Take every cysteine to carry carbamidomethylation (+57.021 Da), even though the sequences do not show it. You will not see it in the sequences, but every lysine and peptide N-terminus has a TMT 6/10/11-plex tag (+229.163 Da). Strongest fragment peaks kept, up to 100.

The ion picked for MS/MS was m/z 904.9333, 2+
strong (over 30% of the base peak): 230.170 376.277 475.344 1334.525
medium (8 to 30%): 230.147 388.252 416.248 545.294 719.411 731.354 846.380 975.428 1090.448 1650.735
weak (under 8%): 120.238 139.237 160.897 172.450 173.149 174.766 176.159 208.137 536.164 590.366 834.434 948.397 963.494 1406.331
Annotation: 230.170 (whole tag) | 475.344 (y2) | 376.277 (y1) | 1334.525 (b9) | 846.380 (b5) | 1090.448 (b7) | 545.294 (b2) | 388.252 (a1) | 416.248 (b1) | 731.354 (b4) | 719.411 (y4) | 975.428 (b6) | 963.494 (y6) | 590.366 (y3) | 834.434 (y5)
Ranked matches: {"WEGEDEDEDVK": "99%"}
Elemental formula: C72[13C]8H119N15[15N]2O30
Calculated mass: 1807.8518 Da
Error: +0.1 ppm
Intensity explained: 82%
Cleavages seen: 9 of 10
From protein: Eukaryotic translation initiation factor 3 subunit J (EIF3J, O75822)
Residues: 39-49
Organism: Homo sapiens
Observed mass: 1807.852 Da
Stretches of unproven order: G3-E4

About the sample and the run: The origin of the sample is Homo sapiens. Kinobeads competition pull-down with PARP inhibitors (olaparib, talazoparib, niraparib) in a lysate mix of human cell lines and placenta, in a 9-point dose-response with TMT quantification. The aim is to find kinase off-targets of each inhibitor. The proteins were cleaved with trypsin.